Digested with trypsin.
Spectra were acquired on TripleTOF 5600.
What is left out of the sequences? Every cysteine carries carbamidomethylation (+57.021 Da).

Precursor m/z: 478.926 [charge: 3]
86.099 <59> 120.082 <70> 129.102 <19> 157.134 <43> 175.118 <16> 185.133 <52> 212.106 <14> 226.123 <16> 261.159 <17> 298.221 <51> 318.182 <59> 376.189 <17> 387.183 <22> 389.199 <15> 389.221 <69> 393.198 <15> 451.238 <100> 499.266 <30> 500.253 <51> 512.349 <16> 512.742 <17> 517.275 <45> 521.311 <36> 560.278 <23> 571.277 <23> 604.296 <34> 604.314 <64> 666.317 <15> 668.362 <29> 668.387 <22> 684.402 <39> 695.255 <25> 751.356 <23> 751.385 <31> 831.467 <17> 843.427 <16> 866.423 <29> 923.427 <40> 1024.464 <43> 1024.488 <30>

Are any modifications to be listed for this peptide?
No reportable modification.

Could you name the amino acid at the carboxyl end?
The residue is lysine (K).

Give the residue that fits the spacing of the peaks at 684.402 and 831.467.
Gap of 147.065 observed, consistent with residue mass 147.068 for phenylalanine (F).

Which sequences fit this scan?
ALLLTGDFSQAGNK (prob. 0.99)

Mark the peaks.
m/z 86.099: imm L/I
m/z 120.082: imm F
m/z 129.102: y1-H2O
m/z 157.134: a2
m/z 185.133: b2
m/z 261.159: y2
m/z 318.182: y3
m/z 376.189: y7 2+
m/z 389.221: y4
m/z 500.253: y5-NH3
m/z 512.349: b5
m/z 512.742: y10 2+
m/z 517.275: y5
m/z 560.278: y11-H2O 2+
m/z 604.296: y6
m/z 684.402: b7
m/z 751.385: y7
m/z 831.467: b8
m/z 866.423: y8
m/z 923.427: y9
m/z 1024.464: y10